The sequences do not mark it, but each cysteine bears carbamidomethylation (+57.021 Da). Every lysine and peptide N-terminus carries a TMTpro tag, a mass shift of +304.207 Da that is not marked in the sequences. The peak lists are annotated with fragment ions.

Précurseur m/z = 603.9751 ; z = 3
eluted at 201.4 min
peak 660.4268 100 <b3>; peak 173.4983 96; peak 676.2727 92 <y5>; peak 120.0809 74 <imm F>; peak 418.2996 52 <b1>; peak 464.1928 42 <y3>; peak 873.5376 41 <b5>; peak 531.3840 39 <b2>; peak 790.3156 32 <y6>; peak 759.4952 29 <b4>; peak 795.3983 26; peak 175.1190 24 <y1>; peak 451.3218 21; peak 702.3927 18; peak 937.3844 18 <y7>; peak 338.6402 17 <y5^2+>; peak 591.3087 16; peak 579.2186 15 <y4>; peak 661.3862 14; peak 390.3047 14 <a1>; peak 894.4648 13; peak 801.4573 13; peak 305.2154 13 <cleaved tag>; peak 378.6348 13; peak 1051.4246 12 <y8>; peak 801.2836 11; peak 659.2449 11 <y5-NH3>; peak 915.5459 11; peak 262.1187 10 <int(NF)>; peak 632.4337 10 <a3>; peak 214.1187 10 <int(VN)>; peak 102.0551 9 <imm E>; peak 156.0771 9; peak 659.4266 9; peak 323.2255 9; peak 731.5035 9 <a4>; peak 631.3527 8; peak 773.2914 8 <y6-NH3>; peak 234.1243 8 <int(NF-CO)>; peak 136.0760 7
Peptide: ILEVNFNPDCER
Confidence in the match: 0.99
Next best: -
Modified residues: only the fixed ones
Formula: C72[13C]7H125N19[15N]2O25S
Calculated monoisotopic mass: 1808.9052 Da
Mass error: -0.9 ppm
From protein: Tubulin--tyrosine ligase-like protein 12 (Ttll12, Q3UDE2)
Position in protein: 598-609
Measured neutral mass: 1808.903 Da
Order taken from the database: C10-E11

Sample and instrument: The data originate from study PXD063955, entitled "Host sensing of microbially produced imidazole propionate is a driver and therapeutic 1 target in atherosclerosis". Organism(s): Mus musculus. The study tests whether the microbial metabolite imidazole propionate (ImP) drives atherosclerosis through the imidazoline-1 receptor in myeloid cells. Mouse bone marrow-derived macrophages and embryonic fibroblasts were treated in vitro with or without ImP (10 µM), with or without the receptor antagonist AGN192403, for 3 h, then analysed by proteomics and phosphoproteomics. Cells lysed in 2% SDS/TCEP buffer with protease and phosphatase inhibitors, boiled, clarified; protein digested and analysed by LC-MS/MS on an Orbitrap Fusion, likely isobaric-labelled multiplexes with peptide fractions. Digestion: trypsin. The mass spectrometer used was Orbitrap Fusion, with HCD as the fragmentation method.